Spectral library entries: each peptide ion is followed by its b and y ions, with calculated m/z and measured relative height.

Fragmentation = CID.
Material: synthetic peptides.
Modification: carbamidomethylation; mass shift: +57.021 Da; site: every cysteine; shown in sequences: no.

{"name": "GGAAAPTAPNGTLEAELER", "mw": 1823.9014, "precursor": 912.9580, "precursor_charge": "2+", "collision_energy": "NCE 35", "mass_to_charge": [257.124,304.162,328.162,417.246,425.214,509.264,526.262,546.288,597.299,614.812,617.325,650.331,694.352,746.368,749.381,784.899,808.395,820.418,859.452,865.416,884.447,960.500,966.464,1017.521,1079.548,1131.564,1208.591,1228.617,1279.628,1299.654,1400.702,1408.670,1497.754,1521.754,1568.792,1639.829,1650.797], "intensity": [1,1,7,3,1,1,5,2,15,2,5,2,1,4,100,21,1,3,5,1,2,2,1,4,1,2,3,75,1,12,3,2,52,1,2,1,2], "annotation": ["b4","y2","b5","y3","b6","y9++","b7","y4","b8","y11++","y5","y12++","b9","y6","y14++","y15++","b10","y16++","y7","b11","y18++","y8","b12","y9","b13","y10","b14","y11","b15","y12","y13","b16","y14","b17","y15","y16","b18"]}

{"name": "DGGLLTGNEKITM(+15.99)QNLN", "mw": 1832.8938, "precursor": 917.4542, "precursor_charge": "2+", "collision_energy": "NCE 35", "mass_to_charge": [343.161,360.188,456.245,488.246,489.258,493.251,557.293,600.317,614.314,635.282,639.311,728.357,736.329,737.864,746.377,794.885,802.919,831.430,849.413,851.427,857.400,859.941,977.508,985.495,1098.579,1106.551,1199.627,1220.594,1277.615,1346.662,1378.663,1474.721,1491.747,1588.764,1604.831,1701.848], "intensity": [2,1,6,9,3,1,8,4,2,3,13,5,13,8,9,26,11,6,8,100,7,30,5,4,17,3,8,4,8,9,7,7,2,2,1,1], "annotation": ["b4","y3","b5","y4","y8++","b10++","b6","b12++","b7","y5","y11++","b8","y6","b14++","y13++","b15++","y14++","y15++","y7","b16++","b9","y16++","y8","b10","b11","y9","b12","y10","y11","b13","y12","b14","y13","b15","y14","b16"]}

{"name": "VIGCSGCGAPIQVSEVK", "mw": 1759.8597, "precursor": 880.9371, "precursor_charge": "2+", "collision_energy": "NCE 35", "mass_to_charge": [246.181,270.181,375.224,430.212,450.263,462.256,514.293,517.244,561.324,574.265,594.308,666.335,689.383,734.296,746.350,774.861,791.317,802.467,831.403,862.355,899.520,959.407,970.557,1027.578,1072.491,1187.609,1200.550,1244.630,1299.618,1331.662,1386.650,1491.693,1515.693,1548.714,1614.761], "intensity": [1,1,1,2,1,20,1,3,10,3,1,2,19,5,6,43,3,1,5,51,100,1,10,28,12,11,7,15,19,17,2,1,4,4,5], "annotation": ["y2","b3","y3","b4","y8++","y4","y10++","b5","y5","b6","y11++","y13++","y6","b7","y14++","y15++","b8","y7","y16++","b9","y8","b10","y9","y10","b11","y11","b12","y12","b13","y13","b14","y14","b15","y15","b16"]}

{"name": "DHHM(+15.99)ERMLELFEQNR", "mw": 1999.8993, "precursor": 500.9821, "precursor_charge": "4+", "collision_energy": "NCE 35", "mass_to_charge": [175.119,209.114,253.093,269.097,273.635,274.782,289.162,318.462,333.619,347.169,356.157,390.152,399.171,403.711,417.220,436.866,445.899,468.233,477.189,488.914,524.775,533.732,537.187,537.925,546.263,571.589,583.612,590.295,598.253,609.603,629.298,654.795,666.230,668.346,693.331,728.329,732.867,792.850,806.385,806.416,822.331,856.880,874.914,935.458,943.443,953.372,1048.542,1066.456], "intensity": [4,2,1,1,3,1,6,1,1,16,2,4,15,4,29,29,3,5,11,87,1,3,2,2,35,7,2,3,39,4,9,100,2,1,11,24,1,5,2,2,1,1,1,1,1,1,1,1], "annotation": ["y1","y3++","b2","b4++","y4++","b6+++","y2","b7+++","b5++","y5++","b8+++","b3","b9+++","y6++","y3","b10+++","y10+++","y7++","b7++","y11+++","y8++","b8++","b4","y12+++","y4","b13+++","y13+++","y9++","b9++","b14+++","y14+++","b10++","b5","y10++","y5","b11++","y11++","b12++","y12++","y6","b6","b13++","y13++","y7","y14++","b7","y8","b8"]}

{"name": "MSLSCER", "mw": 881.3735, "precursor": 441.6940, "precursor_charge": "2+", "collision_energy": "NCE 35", "mass_to_charge": [175.119,219.080,276.116,304.162,332.658,376.174,419.196,464.192,551.224,579.227,664.308,708.269,751.340], "intensity": [4,34,1,6,22,5,9,19,72,1,100,2,63], "annotation": ["y1","b2","y4++","y2","y5++","y6++","b4","y3","y4","b5","y5","b6","y6"]}

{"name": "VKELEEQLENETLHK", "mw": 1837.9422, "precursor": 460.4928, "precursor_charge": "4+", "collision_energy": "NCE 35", "mass_to_charge": [142.589,147.113,199.132,209.787,228.171,235.652,249.655,284.172,300.174,314.177,357.213,364.695,371.196,371.198,397.256,414.210,470.297,485.266,492.261,494.919,498.303,537.934,556.291,564.953,580.632,599.340,620.812,627.346,671.330,685.333,721.854,728.383,741.389,778.396,806.397,846.926,856.441,870.432,870.444,969.525,983.516,1098.568], "intensity": [1,2,1,1,8,1,3,2,16,2,4,25,34,34,6,14,10,7,100,3,8,7,46,1,61,19,68,3,2,7,1,9,9,1,2,1,6,2,2,1,1,1], "annotation": ["y2++","y1","y3++","y5+++","b2","b4++","y4++","y2","b5++","y5++","b3","b6++","y9+++","y6++","y3","y10+++","b4","b8++","y8++","y12+++","y4","y13+++","y9++","b14+++","y14+++","b5","y10++","y5","b11++","y11++","b12++","b6","y6","b13++","y13++","b14++","b7","y7","y14++","b8","y8","b9"]}

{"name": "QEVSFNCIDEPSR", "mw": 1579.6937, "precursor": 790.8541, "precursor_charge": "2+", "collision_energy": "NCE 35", "mass_to_charge": [258.108,262.151,357.177,359.204,444.209,488.246,495.719,569.253,591.277,603.273,612.769,662.304,705.320,716.357,726.825,865.351,876.388,978.435,990.431,1093.462,1137.499,1222.505,1224.531,1319.557,1323.600,1406.589,1452.642], "intensity": [8,2,18,100,3,80,4,5,6,84,36,19,7,38,4,2,47,6,90,26,29,25,70,1,29,2,1], "annotation": ["b2","y2","b3","y3","b4","y4","y8++","y9++","b5","y5","y10++","y11++","b6","y6","y12++","b7","y7","b8","y8","b9","y9","b10","y10","b11","y11","b12","y12"]}

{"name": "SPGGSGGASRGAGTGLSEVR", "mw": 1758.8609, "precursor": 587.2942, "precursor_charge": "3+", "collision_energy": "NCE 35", "mass_to_charge": [175.119,185.092,202.119,242.114,245.635,274.187,299.135,302.177,381.211,386.167,403.230,407.694,436.204,443.188,445.241,471.723,473.751,490.262,500.210,500.234,571.247,579.268,595.318,603.346,630.836,635.810,658.279,659.347,660.367,679.326,687.858,731.374,743.848,759.885,761.415,788.395,793.382,814.380,818.437,836.922,871.402,889.474,942.439,946.495,999.460,1100.508,1102.596,1157.529,1189.628,1270.613,1317.687,1357.646], "intensity": [1,3,1,2,1,13,3,1,1,3,1,2,1,1,1,3,1,5,1,1,2,1,5,2,3,2,1,12,9,2,22,28,7,20,2,100,2,1,4,4,1,1,1,1,1,1,1,1,1,1,1,1], "annotation": ["y1","b2","y3++","b3","y4++","y2","b4","y5++","y7++","b5","y3","b10++","b11++","b6","y9++","b12++","y10++","y4","b7","b13++","b8","b15++","y12++","y5","y13++","b16++","b9","y14++","y6","b17++","y15++","y16++","b18++","y17++","y7","y18++","b19++","b10","y8","y19++","b11","y9","b12","y10","b13","b14","y11","b15","y12","b16","y14","b17"]}

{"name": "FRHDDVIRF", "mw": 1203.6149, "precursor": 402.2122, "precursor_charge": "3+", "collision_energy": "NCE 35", "mass_to_charge": [166.086,218.139,221.121,267.674,278.635,304.177,322.187,325.187,336.148,382.701,385.683,435.271,441.236,442.225,451.230,520.275,529.281,534.340,556.263,649.367,671.290,764.394,770.358,883.442,901.453], "intensity": [4,1,6,2,33,8,11,1,100,6,19,53,13,4,8,5,11,35,3,17,11,4,2,1,1], "annotation": ["y1","y3++","b3++","y4++","b4++","b2","y2","y5++","b5++","y6++","b6++","y3","b3","b7++","y7++","b8++","y8++","y4","b4","y5","b5","y6","b6","b7","y7"]}

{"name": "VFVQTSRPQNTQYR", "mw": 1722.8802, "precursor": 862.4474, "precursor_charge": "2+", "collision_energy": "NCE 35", "mass_to_charge": [247.144,338.182,346.213,409.730,453.725,458.256,466.241,474.271,522.285,531.776,567.289,575.292,575.319,579.307,625.815,629.831,662.351,681.331,689.845,693.860,739.379,775.392,809.390,812.913,818.452,906.443,915.505,1043.563,1062.544,1149.576,1157.606,1250.624,1258.654,1378.682,1386.712,1477.751,1549.776], "intensity": [2,26,3,1,3,2,3,2,1,3,8,5,5,2,3,1,7,11,3,2,9,6,9,5,52,100,1,9,1,1,11,1,6,1,21,1,18], "annotation": ["b2","y2","b3","b7++","y7++","b8++","y3","b4","b9++","y8++","y4","y9++","b5","b10++","y10++","b11++","b6","y5","y11++","b12++","y12++","b13++","y6","y13++","b7","y7","b8","b9","y8","y9","b10","y10","b11","y11","b12","y12","b13"]}

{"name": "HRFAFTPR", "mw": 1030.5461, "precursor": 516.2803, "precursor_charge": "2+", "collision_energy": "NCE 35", "mass_to_charge": [175.119,272.172,294.167,296.166,330.174,373.219,380.698,429.224,441.236,447.751,512.273,520.288,591.325,659.341,738.393,760.389,857.442,894.494], "intensity": [12,13,29,1,1,6,5,4,3,21,1,3,19,15,100,23,9,1], "annotation": ["y1","y2","b2","y5++","b5++","y3","b6++","b7++","b3","y7++","b4","y4","y5","b5","y6","b6","b7","y7"]}

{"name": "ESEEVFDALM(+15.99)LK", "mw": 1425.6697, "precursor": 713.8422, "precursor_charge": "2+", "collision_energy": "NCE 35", "mass_to_charge": [217.082,260.197,346.124,407.232,427.228,475.167,520.316,541.284,574.235,591.353,605.805,649.321,706.380,721.304,836.331,853.449,907.368,952.517,1020.452,1081.560,1167.487,1210.602,1280.572,1297.634], "intensity": [1,4,2,20,2,4,15,1,15,14,3,1,28,1,4,100,4,22,8,7,4,2,3,1], "annotation": ["b2","y2","b3","y3","y7++","b4","y4","y9++","b5","y5","y10++","y11++","y6","b6","b7","y7","b8","y8","b9","y9","b10","y10","b11","y11"]}

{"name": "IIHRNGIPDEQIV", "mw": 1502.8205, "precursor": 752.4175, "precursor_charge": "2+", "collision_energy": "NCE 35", "mass_to_charge": [227.175,231.170,346.204,359.229,364.234,402.746,451.272,488.271,508.785,520.335,570.804,573.307,603.298,634.378,637.336,639.333,691.400,693.878,695.875,700.351,804.484,813.435,870.457,901.537,984.500,1016.564,1140.601,1145.606,1273.665,1277.660,1390.744], "intensity": [1,1,1,1,2,1,1,4,4,4,1,3,1,3,59,14,3,78,5,64,100,1,3,1,2,9,3,5,3,1,1], "annotation": ["b2","y2","b6++","y3","b3","b7++","b8++","y4","b9++","b4","y10++","b10++","y5","b5","b11++","y11++","b6","b12++","y12++","y6","b7","y7","y8","b8","y9","b9","y10","b10","b11","y11","y12"]}